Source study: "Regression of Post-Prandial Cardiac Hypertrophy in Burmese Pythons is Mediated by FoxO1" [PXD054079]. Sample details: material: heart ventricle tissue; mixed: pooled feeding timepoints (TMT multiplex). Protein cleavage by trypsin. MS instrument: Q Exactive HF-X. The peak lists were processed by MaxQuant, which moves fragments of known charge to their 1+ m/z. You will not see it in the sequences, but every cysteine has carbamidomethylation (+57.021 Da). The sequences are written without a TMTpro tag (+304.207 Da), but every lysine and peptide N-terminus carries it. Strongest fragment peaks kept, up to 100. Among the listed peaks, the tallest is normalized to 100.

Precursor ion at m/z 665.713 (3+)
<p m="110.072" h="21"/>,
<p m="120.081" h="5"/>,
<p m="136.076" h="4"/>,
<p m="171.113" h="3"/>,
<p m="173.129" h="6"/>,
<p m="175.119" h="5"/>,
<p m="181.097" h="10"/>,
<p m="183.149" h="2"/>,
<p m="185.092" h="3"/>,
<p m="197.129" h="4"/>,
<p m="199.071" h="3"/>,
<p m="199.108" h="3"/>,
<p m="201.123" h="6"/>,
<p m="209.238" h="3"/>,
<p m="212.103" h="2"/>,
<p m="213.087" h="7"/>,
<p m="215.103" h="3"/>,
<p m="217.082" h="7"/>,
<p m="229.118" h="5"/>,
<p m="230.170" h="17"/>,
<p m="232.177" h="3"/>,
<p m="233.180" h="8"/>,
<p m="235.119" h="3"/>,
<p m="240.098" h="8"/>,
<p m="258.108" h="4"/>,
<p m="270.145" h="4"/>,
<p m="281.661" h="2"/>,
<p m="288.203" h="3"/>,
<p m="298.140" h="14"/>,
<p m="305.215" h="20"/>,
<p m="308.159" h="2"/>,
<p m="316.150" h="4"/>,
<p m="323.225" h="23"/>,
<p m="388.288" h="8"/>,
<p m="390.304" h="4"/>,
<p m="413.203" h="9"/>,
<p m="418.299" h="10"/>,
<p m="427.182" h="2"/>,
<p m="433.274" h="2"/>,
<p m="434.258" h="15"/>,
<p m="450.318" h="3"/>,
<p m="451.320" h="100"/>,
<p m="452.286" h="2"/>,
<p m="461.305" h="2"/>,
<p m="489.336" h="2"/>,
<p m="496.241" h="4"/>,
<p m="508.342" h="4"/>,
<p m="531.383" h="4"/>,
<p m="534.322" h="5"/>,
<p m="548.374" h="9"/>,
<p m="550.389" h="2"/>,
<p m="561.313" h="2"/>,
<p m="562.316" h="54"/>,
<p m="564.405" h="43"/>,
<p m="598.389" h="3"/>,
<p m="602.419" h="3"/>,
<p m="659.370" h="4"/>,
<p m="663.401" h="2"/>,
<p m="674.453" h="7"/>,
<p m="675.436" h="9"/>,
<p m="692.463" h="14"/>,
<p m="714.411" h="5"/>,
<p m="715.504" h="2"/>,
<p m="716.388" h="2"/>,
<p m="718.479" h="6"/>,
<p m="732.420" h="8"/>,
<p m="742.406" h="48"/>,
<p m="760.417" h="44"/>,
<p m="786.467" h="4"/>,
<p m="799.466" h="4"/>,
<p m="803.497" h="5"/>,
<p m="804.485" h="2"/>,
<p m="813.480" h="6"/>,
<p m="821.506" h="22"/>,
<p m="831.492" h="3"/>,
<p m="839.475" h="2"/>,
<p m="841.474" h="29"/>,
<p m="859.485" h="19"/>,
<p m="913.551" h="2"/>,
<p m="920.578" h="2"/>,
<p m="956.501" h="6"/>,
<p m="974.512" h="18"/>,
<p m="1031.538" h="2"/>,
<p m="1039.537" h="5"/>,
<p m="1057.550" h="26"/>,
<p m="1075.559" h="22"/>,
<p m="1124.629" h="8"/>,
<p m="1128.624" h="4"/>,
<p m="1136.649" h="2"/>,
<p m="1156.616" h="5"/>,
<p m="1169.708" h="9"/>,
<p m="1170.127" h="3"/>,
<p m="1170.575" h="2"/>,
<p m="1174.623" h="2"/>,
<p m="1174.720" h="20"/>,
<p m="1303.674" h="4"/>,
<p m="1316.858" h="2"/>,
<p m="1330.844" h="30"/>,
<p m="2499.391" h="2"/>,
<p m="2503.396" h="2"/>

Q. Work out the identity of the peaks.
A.
ion	m/z
internal PT-CO	171.113
internal TV-CO	173.129
internal PT-H2O	181.097
internal DT-H2O	199.071
internal PT	199.108
internal TV	201.123
internal VD	215.103
internal DT	217.082
internal VE	229.118
internal EQ-H2O	240.098
internal EQ	258.108
internal TVD-H2O	298.140
tag ion	305.215
internal TVD	316.150
internal PTVD	413.203
b1+	434.258
y1+	451.320
a2+	534.322
b2+	562.316
y2+	564.405
b3+	659.370
y3-H2O+	674.453
y3-NH3+	675.436
y3+	692.463
a4+	732.420
b4-H2O+	742.406
b4+	760.417
y4-H2O+	803.497
y4-NH3+	804.485
y4+	821.506
a5+	831.492
b5-H2O+	841.474
b5+	859.485
y5+	920.578
b6-H2O+	956.501
b6+	974.512
b7-H2O+	1057.550
b7+	1075.559
y7+	1136.649
b8-H2O+	1156.616
b8+	1174.623
b9+	1303.674

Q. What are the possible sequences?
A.
1. EQPTVDTVEQLK: 99%